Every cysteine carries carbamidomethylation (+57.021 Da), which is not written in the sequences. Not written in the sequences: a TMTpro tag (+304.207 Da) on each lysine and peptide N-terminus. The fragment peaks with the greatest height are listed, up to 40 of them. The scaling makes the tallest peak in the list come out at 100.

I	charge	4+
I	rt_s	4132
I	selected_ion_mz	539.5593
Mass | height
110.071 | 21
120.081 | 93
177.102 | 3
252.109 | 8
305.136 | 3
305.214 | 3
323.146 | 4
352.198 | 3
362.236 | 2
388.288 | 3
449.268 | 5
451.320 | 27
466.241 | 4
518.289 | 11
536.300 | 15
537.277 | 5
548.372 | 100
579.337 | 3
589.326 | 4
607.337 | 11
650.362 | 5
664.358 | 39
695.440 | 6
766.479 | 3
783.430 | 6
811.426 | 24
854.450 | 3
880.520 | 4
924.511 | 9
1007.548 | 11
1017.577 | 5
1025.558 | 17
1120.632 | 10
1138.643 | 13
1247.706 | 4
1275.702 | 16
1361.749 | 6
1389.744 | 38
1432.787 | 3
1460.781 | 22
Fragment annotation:
- 451.320: y1 +K
- 548.372: y2 +P
- 695.440: y3 +F
- 766.479: y4 +A
- 880.520: y5 +N
- 1017.577: y6 +H
- 362.236: b1 +G
- 449.268: b2 +S
- 536.300: b3 +S
- 607.337: b4 +A
- 664.358: b5 +G
- 811.426: b6 +F
- 924.511: b7 +L
- 1025.558: b8 +T
- 1138.643: b9 +L
- 1275.702: b10 +H
- 1389.744: b11 +N
- 1460.781: b12 +A
- 518.289: b3-18
- 589.326: b4-18
- 1007.548: b8-18
- 1120.632: b9-18
- 783.430: a6
- 1247.706: a10
- 1361.749: a11
- 1432.787: a12
- 252.109: internal-HN
- 323.146: internal-HNA
- 352.198: internal-TLH
- 466.241: internal-TLHN
- 110.071: Imm-H
- 120.081: Imm-F
- 305.214: cleaved tag
Candidate: GSSAGFLTLHNAFPK (99%)
Precursor error: -0.1 ppm
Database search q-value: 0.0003
Protein match: Voltage-dependent calcium channel gamma-8 subunit (Cacng8, Q8VHW5)
Organism: Rattus norvegicus
Precursor neutral mass: 2154.208 Da
Residues the ladder does not order: none

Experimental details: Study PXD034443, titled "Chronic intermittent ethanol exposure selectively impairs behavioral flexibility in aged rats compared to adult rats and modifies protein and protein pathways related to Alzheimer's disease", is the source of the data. The specimen is from Rattus norvegicus. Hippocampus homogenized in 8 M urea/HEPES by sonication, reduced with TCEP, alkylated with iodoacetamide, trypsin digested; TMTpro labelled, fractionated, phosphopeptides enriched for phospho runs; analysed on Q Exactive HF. Sample details: material: hippocampus; time: young adult (8 weeks old at start); tmt mix: ethanol gavage and water gavage rats; fraction: 18. The proteins were cleaved with trypsin. The mass spectrometer used for acquisition was Q Exactive HF.